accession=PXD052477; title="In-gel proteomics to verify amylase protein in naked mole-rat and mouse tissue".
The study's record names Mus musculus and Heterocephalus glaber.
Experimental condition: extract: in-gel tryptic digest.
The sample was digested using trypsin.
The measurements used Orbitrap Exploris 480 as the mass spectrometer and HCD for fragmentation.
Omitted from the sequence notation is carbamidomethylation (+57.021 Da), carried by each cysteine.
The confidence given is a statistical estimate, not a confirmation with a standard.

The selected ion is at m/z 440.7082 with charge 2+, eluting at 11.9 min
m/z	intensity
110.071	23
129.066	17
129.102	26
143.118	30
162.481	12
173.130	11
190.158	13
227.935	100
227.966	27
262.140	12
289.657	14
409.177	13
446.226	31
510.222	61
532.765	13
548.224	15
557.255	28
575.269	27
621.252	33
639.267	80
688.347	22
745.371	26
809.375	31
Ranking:
- AGLETM(ox)DK (confidence 99%)
Calculated monoisotopic mass: 879.4008 Da; Precursor mass error: +1.2 ppm; Share of listed intensity explained: 57%; Bonds covered: 6 of 7; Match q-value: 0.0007
Labelled peaks:
110.071	23	unknown
129.066	17	b2
129.102	26	y1-18
143.118	30	unknown
162.481	12	unknown
173.130	11	unknown
190.158	13	unknown
227.935	100	unknown
227.966	27	unknown
262.140	12	y2
289.657	14	unknown
409.177	13	y3
446.226	31	y4-64
510.222	61	y4
532.765	13	unknown
548.224	15	unknown
557.255	28	unknown
575.269	27	y5-64
621.252	33	y5-18
639.267	80	y5
688.347	22	y6-64
745.371	26	y7-64
809.375	31	y7